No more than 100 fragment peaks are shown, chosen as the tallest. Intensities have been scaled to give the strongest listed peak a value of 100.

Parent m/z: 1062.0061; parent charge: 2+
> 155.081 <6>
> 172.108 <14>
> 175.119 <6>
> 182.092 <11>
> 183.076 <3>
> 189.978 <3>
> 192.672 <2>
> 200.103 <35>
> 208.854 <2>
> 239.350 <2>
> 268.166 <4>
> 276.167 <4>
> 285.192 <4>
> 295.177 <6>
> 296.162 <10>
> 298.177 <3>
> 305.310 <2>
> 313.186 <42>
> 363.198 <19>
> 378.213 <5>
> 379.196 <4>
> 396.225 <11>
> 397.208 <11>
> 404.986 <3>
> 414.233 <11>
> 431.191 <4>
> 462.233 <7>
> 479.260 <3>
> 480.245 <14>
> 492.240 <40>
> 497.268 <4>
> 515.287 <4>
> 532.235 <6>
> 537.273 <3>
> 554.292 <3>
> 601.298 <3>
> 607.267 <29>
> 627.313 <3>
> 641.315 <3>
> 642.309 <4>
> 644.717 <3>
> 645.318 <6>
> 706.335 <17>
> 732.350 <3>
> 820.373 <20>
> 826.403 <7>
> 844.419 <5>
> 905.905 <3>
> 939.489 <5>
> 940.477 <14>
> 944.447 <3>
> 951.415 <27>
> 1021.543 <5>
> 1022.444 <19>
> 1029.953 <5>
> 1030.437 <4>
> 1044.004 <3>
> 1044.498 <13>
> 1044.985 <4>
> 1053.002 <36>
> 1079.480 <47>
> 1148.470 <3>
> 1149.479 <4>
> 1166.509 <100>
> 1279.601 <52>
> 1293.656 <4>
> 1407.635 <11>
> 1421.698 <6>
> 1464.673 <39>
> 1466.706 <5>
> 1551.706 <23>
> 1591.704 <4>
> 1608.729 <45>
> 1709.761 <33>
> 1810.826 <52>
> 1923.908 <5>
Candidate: QAITTGSGQISGAMNVDESTR 99%
Molecular formula: C84H143N27O35S | Mass error: +0.7 ppm | Residues the ladder does not order: Q1-A2
Ions assigned: {"172.108": "a(2)", "175.119": "y(1)", "182.092": "b(2)-H2O", "183.076": "b(2)-NH3", "200.103": "b(2)", "276.167": "y(2)", "285.192": "a(3)", "295.177": "b(3)-H2O", "296.162": "b(3)-NH3", "313.186": "b(3)", "363.198": "y(3)", "396.225": "b(4)-H2O", "397.208": "b(4)-NH3", "414.233": "b(4)", "492.240": "y(4)", "497.268": "b(5)-H2O", "515.287": "b(5)", "554.292": "b(6)-H2O", "607.267": "y(5)", "641.315": "b(7)-H2O", "642.309": "b(7)-NH3", "706.335": "y(6)", "820.373": "y(7)", "826.403": "b(9)-H2O", "844.419": "b(9)", "905.905": "y(18)²⁺", "939.489": "b(10)-H2O", "940.477": "b(10)-NH3", "951.415": "y(8)", "1022.444": "y(9)", "1053.002": "precursor-H2O²⁺", "1079.480": "y(10)", "1149.479": "y(11)-NH3", "1166.509": "y(11)", "1279.601": "y(12)", "1407.635": "y(13)", "1464.673": "y(14)", "1551.706": "y(15)", "1591.704": "y(16)-NH3", "1608.729": "y(16)", "1709.761": "y(17)", "1810.826": "y(18)", "1923.908": "y(19)"}

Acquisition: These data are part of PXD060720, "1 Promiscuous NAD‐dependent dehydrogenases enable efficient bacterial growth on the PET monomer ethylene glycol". Sample organism: Paracoccus denitrificans SD1. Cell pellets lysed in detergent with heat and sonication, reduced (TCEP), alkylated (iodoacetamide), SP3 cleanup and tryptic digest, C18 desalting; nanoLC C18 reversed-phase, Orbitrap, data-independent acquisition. Experimental condition: material: cells. The digestion used trypsin. Precursors were fragmented using HCD; instrument: Orbitrap Exploris 480.